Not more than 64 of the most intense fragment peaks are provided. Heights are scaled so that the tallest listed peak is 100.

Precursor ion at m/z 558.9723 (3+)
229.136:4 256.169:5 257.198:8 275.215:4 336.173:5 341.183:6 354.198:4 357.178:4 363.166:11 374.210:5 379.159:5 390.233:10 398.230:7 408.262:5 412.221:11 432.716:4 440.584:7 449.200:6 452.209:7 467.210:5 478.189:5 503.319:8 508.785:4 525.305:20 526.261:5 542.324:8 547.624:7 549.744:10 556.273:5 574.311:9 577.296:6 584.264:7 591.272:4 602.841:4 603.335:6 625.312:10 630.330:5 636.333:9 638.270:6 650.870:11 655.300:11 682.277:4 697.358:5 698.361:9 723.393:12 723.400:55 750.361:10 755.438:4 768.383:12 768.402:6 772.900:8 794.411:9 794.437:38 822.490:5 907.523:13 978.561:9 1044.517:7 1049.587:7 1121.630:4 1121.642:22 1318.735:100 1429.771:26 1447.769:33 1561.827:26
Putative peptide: INEPTAAALAYGLDKK, 99%
Molecular formula: C75H123N19O24
Matched intensity: 61%
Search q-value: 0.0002
Observed mass: 1673.895 Da
Residues the ladder does not order: P4-A6, Y11-G12, D14-K16
Ions assigned:
257.198: y2-H2O+
341.183: PTAA internal
357.178: b3+
390.233: y3+
412.221: PTAAA internal
449.200: YGLD internal
503.319: y4+
525.305: y10++
542.324: y5-H2O+
602.841: y12-NH3++
650.870: y13-H2O++
697.358: b7+
723.400: y6+
768.383: b8+
772.900: y15-NH3++
794.437: y7+
907.523: y8+
978.561: y9+
1049.587: y10+
1318.735: y13+
1429.771: y14-H2O+
1447.769: y14+
1561.827: y15+

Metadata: The sample was prepared from Akkermansia muciniphila ATCC BAA-835. Cell pellets lysed in 8 M urea, reduced, FASP alkylation and trypsin digestion, C18 ZipTip desalting; nanoElute C18 (25 cm Aurora) separation on a timsTOF Pro in positive DDA-PASEF mode; spectral counting (NSAF) quantification. The sample: strain: ATCC BAA-835; treatment: monoculture; medium: BHI base medium; material: cell pellet; time: 24 h. The digest was prepared with trypsin. Instrument for these spectra: timsTOF Pro.